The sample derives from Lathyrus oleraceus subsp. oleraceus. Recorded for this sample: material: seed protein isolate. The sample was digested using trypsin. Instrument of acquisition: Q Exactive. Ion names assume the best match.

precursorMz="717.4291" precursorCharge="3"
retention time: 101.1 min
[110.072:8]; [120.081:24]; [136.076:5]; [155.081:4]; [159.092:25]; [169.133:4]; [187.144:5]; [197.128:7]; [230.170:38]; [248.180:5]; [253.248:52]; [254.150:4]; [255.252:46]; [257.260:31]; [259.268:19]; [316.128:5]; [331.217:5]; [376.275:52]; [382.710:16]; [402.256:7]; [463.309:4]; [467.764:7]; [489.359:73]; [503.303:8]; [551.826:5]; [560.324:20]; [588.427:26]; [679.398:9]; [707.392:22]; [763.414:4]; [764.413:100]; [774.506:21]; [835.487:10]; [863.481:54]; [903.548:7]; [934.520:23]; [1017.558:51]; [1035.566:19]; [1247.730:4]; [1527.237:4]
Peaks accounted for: 764.413: b6, 489.359: y2, 863.481: b7, 376.275: y1, 1017.558: b9-H2O, 230.170: tag ion, 588.427: y3, 159.092: imm(W), 120.081: imm(F), 934.520: b8, 707.392: b5, 774.506: y4, 560.324: b4, 1035.566: b9, 835.487: a7, 679.398: a5, 503.303: b3, 903.548: y5, 402.256: b2, 331.217: b1, 316.128: internal-EW
Peptide call: [TMT6plex]-TATGFGVATLVEWVLK[TMT6plex]
How sure: 0.99
Modifications: a TMT 6/10/11-plex tag on the N-terminus and a TMT 6/10/11-plex tag on K16
Chemical formula: C96[13C]8H166N20[15N]2O26
Calculated mass: 2149.2553 Da
Share of listed intensity explained: 72%
Bond coverage: 14 of 15
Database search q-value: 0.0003
Protein: Cytosol aminopeptidase domain-containing protein (KIW84_040262, A0A9D4X719)
Location: 556-571
Precursor neutral mass: 2149.265 Da